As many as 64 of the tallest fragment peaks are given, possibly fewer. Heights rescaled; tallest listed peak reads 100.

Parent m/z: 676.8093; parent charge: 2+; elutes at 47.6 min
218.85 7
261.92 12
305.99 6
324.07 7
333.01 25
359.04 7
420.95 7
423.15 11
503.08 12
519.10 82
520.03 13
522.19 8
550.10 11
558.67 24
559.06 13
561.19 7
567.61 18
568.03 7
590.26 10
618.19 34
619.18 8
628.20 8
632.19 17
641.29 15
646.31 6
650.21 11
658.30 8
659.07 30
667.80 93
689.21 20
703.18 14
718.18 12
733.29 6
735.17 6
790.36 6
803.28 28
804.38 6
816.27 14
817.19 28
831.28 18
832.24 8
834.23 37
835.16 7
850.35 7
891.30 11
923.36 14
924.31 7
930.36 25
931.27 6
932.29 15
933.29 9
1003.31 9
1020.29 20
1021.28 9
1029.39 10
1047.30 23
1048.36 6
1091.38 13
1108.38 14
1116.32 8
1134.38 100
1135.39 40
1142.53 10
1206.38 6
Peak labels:
261.92  y2
333.01  y3
519.10  y4
618.19  y5
689.21  y6
803.28  y7
932.29  y8
1047.30  y9
1134.38  y10
567.61  y10^2+
641.29  y11^2+
218.85  b2
305.99  b3
420.95  b4
550.10  b5
735.17  b7
834.23  b8
1020.29  b9
1091.38  b10
1206.38  b11
1029.39  y9-H2O
1116.32  y10-H2O
632.19  y11-H2O^2+
718.18  b7-NH3
816.27  b8-H2O
817.19  b8-NH3
1003.31  b9-NH3
522.19  a5
667.80  parent-H2O^2+
520.03  y4 isotope
619.18  y5 isotope
804.38  y7 isotope
835.16  b8 isotope
933.29  y8 isotope
1021.28  b9 isotope
1048.36  y9 isotope
1135.39  y10 isotope
ID: AFSDENAVWADK
P(correct): 99%
Other possibilities: nothing close
Molecular formula: C60H85N15O21
Theoretical neutral mass: 1351.6044 Da
Backbone bonds with an ion: 11 of 11
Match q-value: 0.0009
Measured neutral mass: 1351.604 Da
Termini: one end was not made by the enzyme
Residues the ladder does not order: none

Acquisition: Source organism: Rhizobium cf. leguminosarum. Sample conditions: material: whole cell lysate; treatment: sulfoquinovose. Peptides were produced with trypsin as the protease. For these measurements the instrument was LTQ Orbitrap Elite and fragmentation was done by CID. The fragment scans are low resolution (about ±0.5 m/z).